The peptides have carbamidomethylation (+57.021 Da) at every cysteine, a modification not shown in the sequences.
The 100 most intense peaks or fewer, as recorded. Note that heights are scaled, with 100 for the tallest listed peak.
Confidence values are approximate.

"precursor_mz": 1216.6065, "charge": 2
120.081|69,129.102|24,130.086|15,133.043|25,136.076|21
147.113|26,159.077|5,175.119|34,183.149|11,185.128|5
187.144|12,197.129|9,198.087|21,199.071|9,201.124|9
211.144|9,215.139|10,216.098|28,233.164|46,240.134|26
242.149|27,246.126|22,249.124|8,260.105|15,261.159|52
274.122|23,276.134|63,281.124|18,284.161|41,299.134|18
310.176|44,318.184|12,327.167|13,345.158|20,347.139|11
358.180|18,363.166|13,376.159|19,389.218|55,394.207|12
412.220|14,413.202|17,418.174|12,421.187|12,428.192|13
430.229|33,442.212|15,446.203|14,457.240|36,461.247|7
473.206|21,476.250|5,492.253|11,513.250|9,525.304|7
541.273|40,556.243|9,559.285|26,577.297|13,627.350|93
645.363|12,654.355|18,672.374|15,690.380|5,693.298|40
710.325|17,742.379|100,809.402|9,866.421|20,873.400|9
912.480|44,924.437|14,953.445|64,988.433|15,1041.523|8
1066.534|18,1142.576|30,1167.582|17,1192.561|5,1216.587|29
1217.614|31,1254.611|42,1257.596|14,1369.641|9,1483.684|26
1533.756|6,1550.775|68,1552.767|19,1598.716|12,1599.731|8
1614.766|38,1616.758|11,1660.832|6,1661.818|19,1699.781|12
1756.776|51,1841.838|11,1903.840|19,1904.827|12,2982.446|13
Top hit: IFQSTLQPLM(ox)DTEGLN(deam)GLFYK [very high]
Modified residues: oxidation on M10 and deamidation on N16; Precursor mass error: +0.1 ppm; Explained intensity: 43%; Cleavages seen: 15 of 20; Measured neutral mass: 2431.198 Da
Peak annotations: 120.08 immonium F, 129.10 y1-H2O, 130.09 y1-NH3, 136.08 immonium Y, 147.11 y1, 233.16 a2, 261.16 b2, 310.18 y2, 318.18 internal-GLF, 345.16 internal-FQS-H2O, 358.18 internal-PLM(ox), 363.17 internal-FQS, 389.22 b3, 430.23 internal-QSTL, 457.24 y3, 473.21 internal-PLM(ox)D, 476.25 b4, 559.29 b5-H2O, 577.30 b5, 627.35 y5, 672.37 b6-H2O, 690.38 b6, 742.38 y6, 912.48 y8, 1041.52 y9, 1142.58 y10, 1257.60 y11, 1550.78 y14-CH4SO, 1614.77 y14

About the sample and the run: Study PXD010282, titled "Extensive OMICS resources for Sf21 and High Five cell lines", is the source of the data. Organisms in this study: Spodoptera frugiperda and Trichoplusia ni. The sample: strain: Sf21; material: cells; extract: tryptic peptides, high pH reversed-phase prefractionated; method: MaxQuant Andromeda peak list, HCD FTMS. The peptides result from digestion with trypsin. The software merged each recognised isotope cluster into one peak at charge 1.